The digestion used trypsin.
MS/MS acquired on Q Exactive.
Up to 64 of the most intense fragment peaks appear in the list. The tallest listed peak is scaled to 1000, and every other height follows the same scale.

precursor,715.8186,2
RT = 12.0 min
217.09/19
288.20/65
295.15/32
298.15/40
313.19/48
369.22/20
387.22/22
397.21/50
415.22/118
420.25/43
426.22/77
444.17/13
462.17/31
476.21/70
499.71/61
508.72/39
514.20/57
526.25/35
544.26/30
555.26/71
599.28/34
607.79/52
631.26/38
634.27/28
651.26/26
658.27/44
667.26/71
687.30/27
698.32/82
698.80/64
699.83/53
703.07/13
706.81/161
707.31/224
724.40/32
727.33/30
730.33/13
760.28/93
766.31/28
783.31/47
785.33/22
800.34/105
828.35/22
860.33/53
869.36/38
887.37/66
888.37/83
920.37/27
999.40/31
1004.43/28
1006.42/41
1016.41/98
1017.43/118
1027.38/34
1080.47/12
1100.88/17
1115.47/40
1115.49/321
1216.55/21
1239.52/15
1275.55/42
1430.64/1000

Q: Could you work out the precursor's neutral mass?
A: 1429.623 Da; that is (m/z − 1.00728) times 2.

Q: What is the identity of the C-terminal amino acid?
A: R = arginine.

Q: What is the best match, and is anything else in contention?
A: ESVVESNMENHR
Conf.: firm

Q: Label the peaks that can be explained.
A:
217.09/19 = b(2)
288.20/65 = ?
295.15/32 = y(2)-NH3
298.15/40 = ?
313.19/48 = ?
369.22/20 = ?
387.22/22 = ?
397.21/50 = b(4)-H2O
415.22/118 = b(4)
420.25/43 = ?
426.22/77 = y(3)
444.17/13 = ?
462.17/31 = ?
476.21/70 = ?
499.71/61 = y(8)-H2O 2+
508.72/39 = y(8) 2+
514.20/57 = ?
526.25/35 = b(5)-H2O
544.26/30 = b(5)
555.26/71 = y(4)
599.28/34 = y(10)-NH3 2+
607.79/52 = y(10) 2+
631.26/38 = ?
634.27/28 = ?
651.26/26 = ?
658.27/44 = ?
667.26/71 = ?
687.30/27 = ?
698.32/82 = ?
698.80/64 = ?
699.83/53 = ?
703.07/13 = ?
706.81/161 = precursor-H2O 2+
707.31/224 = precursor-NH3 2+
724.40/32 = ?
727.33/30 = b(7)-H2O
730.33/13 = ?
760.28/93 = ?
766.31/28 = ?
783.31/47 = y(6)-NH3
785.33/22 = ?
800.34/105 = y(6)
828.35/22 = ?
860.33/53 = ?
869.36/38 = y(7)-H2O
887.37/66 = y(7)
888.37/83 = ?
920.37/27 = ?
999.40/31 = y(8)-NH3
1004.43/28 = ?
1006.42/41 = ?
1016.41/98 = y(8)
1017.43/118 = y(8) isotope
1027.38/34 = ?
1080.47/12 = ?
1100.88/17 = ?
1115.47/40 = ?
1115.49/321 = y(9)
1216.55/21 = ?
1239.52/15 = ?
1275.55/42 = ?
1430.64/1000 = ?